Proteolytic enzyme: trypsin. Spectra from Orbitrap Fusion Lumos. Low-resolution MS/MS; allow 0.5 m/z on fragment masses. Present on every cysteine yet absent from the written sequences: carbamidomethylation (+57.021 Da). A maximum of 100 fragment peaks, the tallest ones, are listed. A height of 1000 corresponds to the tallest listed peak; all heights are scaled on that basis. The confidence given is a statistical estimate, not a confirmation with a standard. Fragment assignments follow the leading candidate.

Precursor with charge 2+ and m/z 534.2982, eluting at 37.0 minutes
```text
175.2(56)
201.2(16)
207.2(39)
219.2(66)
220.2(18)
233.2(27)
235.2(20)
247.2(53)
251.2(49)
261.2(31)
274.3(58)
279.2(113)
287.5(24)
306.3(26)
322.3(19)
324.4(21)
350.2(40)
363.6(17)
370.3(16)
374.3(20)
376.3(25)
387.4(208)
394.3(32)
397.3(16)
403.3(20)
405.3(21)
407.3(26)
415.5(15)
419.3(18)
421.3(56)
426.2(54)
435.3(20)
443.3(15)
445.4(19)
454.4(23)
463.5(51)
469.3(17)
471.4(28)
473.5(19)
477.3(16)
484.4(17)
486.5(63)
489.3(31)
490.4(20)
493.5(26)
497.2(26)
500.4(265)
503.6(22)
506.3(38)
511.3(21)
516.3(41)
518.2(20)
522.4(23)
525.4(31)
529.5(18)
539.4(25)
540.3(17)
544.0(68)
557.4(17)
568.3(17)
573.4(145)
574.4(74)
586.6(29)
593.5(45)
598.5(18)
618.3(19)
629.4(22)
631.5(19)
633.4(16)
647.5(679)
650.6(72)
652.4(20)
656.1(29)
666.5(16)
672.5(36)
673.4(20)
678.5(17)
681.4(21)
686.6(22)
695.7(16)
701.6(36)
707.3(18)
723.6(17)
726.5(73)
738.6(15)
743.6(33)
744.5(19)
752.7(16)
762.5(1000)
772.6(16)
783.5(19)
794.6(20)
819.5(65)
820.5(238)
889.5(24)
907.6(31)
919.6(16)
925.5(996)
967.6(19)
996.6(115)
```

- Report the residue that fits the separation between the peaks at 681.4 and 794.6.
  Gap 113.2: leucine or isoleucine (L/I), residue mass 113.1.

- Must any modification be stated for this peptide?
  No, nothing to report.

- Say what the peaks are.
  - y6, 762.5
- y7, 925.5
- y5, 647.5
- y4, 500.4
- y3, 387.4
- y8, 996.6
- y2, 274.3
- b4, 421.3
- y1, 175.2
- y7-H2O, 907.6
- b3, 306.3
- y5-H2O, 629.4
- b6, 681.4
- b7, 794.6
- b4-H2O, 403.3

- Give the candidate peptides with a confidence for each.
  AAYDFLLVR (prob. 99%)

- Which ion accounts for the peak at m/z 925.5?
  m/z 925.5, ion y7, the last 7 residues (YDFLLVR), charge 1+.